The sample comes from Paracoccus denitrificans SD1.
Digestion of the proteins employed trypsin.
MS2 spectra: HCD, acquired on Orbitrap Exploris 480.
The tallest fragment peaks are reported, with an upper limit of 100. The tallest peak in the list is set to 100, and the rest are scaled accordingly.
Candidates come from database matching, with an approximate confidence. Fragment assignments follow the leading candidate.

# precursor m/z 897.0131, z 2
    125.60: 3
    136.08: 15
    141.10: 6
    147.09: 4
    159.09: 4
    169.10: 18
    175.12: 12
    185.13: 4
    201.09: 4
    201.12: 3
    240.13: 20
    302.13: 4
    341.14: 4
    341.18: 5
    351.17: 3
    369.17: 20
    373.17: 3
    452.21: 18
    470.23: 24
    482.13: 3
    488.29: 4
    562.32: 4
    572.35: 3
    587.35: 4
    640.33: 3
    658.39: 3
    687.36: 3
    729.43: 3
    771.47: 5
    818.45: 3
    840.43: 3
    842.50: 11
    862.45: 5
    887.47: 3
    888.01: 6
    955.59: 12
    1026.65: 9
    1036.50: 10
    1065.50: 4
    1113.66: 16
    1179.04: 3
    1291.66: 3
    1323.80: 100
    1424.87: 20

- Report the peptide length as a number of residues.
  18 amino acid residues.

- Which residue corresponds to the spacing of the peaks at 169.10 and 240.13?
  Peak-to-peak difference 71.03; matches alanine (A), residue mass 71.04.

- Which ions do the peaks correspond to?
  y1 +R: 175.12
y4 +LAE: 488.29
y5 +V: 587.35
y6 +A: 658.39
y7 +L: 771.47
y8 +A: 842.50
y9 +L: 955.59
y11 +SA: 1113.66
y13 +PL: 1323.80
b2 +PA: 169.10
b3 +A: 240.13
b4 +E: 369.17
b5 +T: 470.23
b4-H2O: 351.17
b5-H2O: 452.21
a2: 141.10
a4: 341.18
parent-H2O++: 888.01
internal AL: 185.13
internal AE: 201.09
internal LS: 201.12
internal AET: 302.13

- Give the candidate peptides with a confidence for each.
    PAAETPLSALALAVLAER | 0.99

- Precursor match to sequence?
  The theoretical m/z is 897.0120, which gives an error of +1.2 ppm.

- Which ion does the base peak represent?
  Ion y13 is the peak at m/z 1323.80: the last 13 residues (PLSALALAVLAER), charge 1+.

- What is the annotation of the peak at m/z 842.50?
  At m/z 842.50 the ion is y8, which denotes the last 8 residues (ALAVLAER), charge 1+.